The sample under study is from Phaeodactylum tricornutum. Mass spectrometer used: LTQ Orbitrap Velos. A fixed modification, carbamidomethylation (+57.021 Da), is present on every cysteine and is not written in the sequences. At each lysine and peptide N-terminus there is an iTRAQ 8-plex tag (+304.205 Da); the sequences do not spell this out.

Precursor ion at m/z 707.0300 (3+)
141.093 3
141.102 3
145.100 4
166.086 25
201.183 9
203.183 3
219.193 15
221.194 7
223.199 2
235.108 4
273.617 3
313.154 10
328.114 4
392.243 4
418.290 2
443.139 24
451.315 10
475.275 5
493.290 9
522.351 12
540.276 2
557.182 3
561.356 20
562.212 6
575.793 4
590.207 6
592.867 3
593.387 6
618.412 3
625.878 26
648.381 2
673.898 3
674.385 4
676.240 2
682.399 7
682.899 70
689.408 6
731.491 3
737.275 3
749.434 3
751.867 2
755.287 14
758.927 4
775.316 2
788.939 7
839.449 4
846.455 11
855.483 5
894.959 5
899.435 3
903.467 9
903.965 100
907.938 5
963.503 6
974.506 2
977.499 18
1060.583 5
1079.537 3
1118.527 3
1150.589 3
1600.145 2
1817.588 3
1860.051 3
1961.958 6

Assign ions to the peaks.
{"y1": 166.086, "y2": 313.154, "y6": 755.287, "b1": 392.243, "b2": 493.290, "b4": 689.408, "b5++": 561.356, "b6++": 625.878, "b7++": 682.899, "b9++": 788.939, "b10++": 846.455, "b11++": 903.965, "b12++": 977.499, "y6-H2O": 737.275, "b2-H2O": 475.275, "b7-H2O++": 673.898, "b7-NH3++": 674.385, "b11-H2O++": 894.959, "internal-PDD": 328.114, "internal-PDDD": 443.139, "internal-PDDDF": 590.207}

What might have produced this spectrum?
STPVKENPDDDFF
Certainty: 99%

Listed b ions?
b1, b2, b4, b5, b6, b7, b9, b10, b11 and b12.

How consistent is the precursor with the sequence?
theoretical_mz=707.0316; error=-2.3 ppm.

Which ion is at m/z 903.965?
The ion b11++ gives the peak at m/z 903.965; it corresponds to the first 11 residues (STPVKENPDDD), charge 2+.

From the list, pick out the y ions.
y1, y2 and y6.